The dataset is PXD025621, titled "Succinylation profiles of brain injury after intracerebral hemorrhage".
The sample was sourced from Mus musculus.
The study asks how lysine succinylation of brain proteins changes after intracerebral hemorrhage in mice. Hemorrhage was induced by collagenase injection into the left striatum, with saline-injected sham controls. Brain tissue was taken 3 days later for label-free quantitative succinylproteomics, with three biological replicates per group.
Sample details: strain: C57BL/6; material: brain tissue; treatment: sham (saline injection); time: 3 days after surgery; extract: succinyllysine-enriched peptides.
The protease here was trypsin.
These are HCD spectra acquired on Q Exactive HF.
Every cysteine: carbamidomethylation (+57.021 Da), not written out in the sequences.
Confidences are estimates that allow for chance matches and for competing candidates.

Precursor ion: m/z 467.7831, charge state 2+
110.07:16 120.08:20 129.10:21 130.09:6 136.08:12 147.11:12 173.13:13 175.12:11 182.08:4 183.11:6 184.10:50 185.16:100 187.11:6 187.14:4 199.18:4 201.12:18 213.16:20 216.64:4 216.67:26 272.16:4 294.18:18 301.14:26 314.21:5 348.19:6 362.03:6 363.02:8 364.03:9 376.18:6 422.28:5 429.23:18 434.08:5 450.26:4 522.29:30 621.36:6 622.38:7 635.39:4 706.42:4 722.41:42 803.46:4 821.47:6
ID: LVTVK(succ)FK
Confidence: 99%
Formula: C45H75N9O12; Monoisotopic mass: 933.5535 Da; Precursor mass error: -2.0 ppm; Explained intensity: 62%; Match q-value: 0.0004; Order taken from the database: none
Ion assignments: 120.08 is imm. F, 129.10 is y1-H2O, 130.09 is y1-NH3, 147.11 is y1, 173.13 is internal VT-CO, 183.11 is internal VT-H2O, 185.16 is a2, 201.12 is internal VT, 213.16 is b2, 294.18 is y2, 314.21 is b3, 348.19 is internal K(succ)F-CO, 376.18 is internal K(succ)F, 429.23 is internal TVK(succ), 522.29 is y3, 621.36 is y4, 722.41 is y5, 803.46 is y6-H2O, 821.47 is y6